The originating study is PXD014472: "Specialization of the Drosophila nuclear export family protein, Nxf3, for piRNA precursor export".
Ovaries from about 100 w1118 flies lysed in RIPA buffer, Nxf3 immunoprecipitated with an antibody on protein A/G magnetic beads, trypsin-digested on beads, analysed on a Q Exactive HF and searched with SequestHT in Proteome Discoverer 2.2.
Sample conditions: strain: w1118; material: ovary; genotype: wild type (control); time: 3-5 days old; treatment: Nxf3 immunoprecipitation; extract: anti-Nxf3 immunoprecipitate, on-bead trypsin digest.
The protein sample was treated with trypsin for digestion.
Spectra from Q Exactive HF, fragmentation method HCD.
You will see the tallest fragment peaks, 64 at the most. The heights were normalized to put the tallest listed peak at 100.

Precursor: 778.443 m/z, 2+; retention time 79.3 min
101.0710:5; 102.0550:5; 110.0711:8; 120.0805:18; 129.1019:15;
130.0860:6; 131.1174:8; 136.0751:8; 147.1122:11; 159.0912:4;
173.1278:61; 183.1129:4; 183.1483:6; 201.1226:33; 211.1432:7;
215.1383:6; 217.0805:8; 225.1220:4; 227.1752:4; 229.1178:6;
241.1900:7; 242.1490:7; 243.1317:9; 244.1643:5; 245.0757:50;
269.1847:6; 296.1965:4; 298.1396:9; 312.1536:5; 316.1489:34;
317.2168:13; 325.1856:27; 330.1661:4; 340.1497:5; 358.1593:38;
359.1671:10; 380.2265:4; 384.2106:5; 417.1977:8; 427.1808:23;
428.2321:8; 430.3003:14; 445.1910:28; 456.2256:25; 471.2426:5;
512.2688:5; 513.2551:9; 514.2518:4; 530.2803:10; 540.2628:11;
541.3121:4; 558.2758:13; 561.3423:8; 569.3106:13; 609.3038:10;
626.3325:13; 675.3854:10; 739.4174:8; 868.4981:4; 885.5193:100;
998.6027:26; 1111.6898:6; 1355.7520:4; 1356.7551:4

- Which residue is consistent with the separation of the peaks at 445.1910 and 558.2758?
  The interval measures 113.0848 and matches leucine or isoleucine (L/I), residue mass 113.0841.

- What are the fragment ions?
  imm. E (102.0550), y1-H2O+ (129.1019), y1-NH3+ (130.0860), y1+ (147.1122), a2+ (173.1278), b2-H2O+ (183.1129), int LP-CO (183.1483), b2+ (201.1226), int LP (211.1432), int EL-CO (215.1383), int DE-CO (217.0805), int EL-H2O (225.1220), int LL (227.1752), int LD (229.1178), int EL (243.1317), int DE (245.0757), b3-H2O+ (298.1396), b3+ (316.1489), y3+ (317.2168), int PLN (325.1856), int LDE-H2O (340.1497), int LDE (358.1593), a4+ (417.1977), b4-H2O+ (427.1808), y4+ (430.3003), b4+ (445.1910), int PLNM (456.2256), int LDEL (471.2426), a5+ (530.2803), b5-H2O+ (540.2628), b5+ (558.2758), y5+ (561.3423), int PLNMI (569.3106), int PLNMIG (626.3325), y6+ (675.3854), y8-NH3+ (868.4981), y8+ (885.5193), y9+ (998.6027), y10+ (1111.6898), y12+ (1355.7520), y12+ isotope (1356.7551)

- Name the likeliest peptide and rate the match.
  SLDELLPLNMIGIK
Assignment confidence: 0.99

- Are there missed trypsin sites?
  No.

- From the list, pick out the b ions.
  b2, b3, b4 and b5.

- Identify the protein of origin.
  T-complex protein 1 subunit eta (CCT7, Q9VHL2), residues 184 to 197.